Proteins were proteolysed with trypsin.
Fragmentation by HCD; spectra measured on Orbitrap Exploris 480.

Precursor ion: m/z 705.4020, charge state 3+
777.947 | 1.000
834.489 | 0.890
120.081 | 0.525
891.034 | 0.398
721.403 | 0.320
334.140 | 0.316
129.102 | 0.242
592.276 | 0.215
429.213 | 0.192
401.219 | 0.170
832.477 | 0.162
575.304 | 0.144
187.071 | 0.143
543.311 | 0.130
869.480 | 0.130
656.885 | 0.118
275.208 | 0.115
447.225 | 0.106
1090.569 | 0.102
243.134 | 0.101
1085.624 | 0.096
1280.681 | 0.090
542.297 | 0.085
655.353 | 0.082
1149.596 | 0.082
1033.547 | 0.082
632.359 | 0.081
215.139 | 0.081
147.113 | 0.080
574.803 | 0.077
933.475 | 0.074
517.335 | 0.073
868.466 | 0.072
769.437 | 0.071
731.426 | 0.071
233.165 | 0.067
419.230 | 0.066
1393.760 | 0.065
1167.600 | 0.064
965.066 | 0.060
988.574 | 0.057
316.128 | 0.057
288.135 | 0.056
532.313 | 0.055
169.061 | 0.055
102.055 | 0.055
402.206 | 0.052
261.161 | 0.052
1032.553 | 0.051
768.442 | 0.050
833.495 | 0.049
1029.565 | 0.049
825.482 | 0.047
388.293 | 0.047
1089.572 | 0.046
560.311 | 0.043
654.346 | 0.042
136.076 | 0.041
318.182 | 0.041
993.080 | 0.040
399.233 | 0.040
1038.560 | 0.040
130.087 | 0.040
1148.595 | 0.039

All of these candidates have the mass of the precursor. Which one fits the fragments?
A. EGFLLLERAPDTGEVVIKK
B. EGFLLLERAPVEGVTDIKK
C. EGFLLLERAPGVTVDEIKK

It is C, EGFLLLERAPGVTVDEIKK. For the b and y ions, the match counts are 17 for A, 17 for B and 21 for C.

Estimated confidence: high, 99%
Fragment ions: 102.055 (a1+) | 120.081 (immonium F) | 129.102 (y1-H2O+) | 130.087 (y1-NH3+) | 147.113 (y1+) | 169.061 (b2-H2O+) | 187.071 (b2+) | 215.139 (int. LE-CO) | 233.165 (int. FL-CO) | 243.134 (int. LE) | 261.161 (int. FL) | 275.208 (y2+) | 316.128 (b3-H2O+) | 318.182 (int. GFL) | 334.140 (b3+) | 388.293 (y3+) | 399.233 (int. LER) | 419.230 (a4+) | 429.213 (b4-H2O+) | 447.225 (b4+) | 517.335 (y4+) | 532.313 (a5+) | 542.297 (b5-H2O+) | 543.311 (y10++) | 560.311 (b5+) | 632.359 (y5+) | 656.885 (y12++) | 721.403 (y13++) | 731.426 (y6+) | 769.437 (y14-NH3++) | 777.947 (y14++) | 825.482 (y15-H2O++) | 832.477 (y7+) | 834.489 (y15++) | 891.034 (y16++) | 988.574 (y9+) | 993.080 (y18++) | 1029.565 (b9+) | 1085.624 (y10+)